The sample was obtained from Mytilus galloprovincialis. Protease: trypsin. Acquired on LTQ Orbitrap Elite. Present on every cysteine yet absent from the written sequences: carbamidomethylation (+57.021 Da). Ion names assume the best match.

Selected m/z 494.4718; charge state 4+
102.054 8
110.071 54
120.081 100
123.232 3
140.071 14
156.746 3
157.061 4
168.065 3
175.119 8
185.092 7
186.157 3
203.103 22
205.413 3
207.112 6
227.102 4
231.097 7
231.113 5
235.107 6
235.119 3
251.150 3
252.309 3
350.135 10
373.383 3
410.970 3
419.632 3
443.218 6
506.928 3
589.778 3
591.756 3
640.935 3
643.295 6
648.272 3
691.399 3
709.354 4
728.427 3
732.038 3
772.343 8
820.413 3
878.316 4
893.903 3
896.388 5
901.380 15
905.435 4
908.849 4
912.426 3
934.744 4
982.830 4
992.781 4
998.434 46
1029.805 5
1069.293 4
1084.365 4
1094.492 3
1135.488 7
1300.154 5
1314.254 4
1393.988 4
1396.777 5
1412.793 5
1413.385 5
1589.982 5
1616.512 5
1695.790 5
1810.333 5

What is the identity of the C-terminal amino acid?
Arginine (R)

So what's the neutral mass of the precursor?
1973.858 Da, where the mass equals 4 times (m/z − 1.00728).

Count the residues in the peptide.
It has 16 residues.

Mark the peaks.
{"102.054": "Imm-E", "110.071": "Imm-H", "120.081": "Imm-F", "175.119": "y1", "203.103": "a2", "207.112": "internal FS-28", "227.102": "internal PE", "231.097": "b2", "235.107": "internal FS", "235.119": "internal HP", "251.150": "internal LH", "350.135": "internal FSD", "443.218": "y3", "643.295": "y5", "772.343": "y6", "901.380": "y7", "998.434": "y8", "1135.488": "y9"}

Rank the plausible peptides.
1. TEFSDFLHPEEAEHMR: 99%

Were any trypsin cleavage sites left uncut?
None present.

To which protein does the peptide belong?
Reticulocalbin-3 (MGAL_10B092212B, A0A8B6GTW9), residues 206 to 221.

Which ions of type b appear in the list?
b2.

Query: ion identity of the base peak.
m/z: 120.081 | Ion: Imm-F | Description: the immonium ion of phenylalanine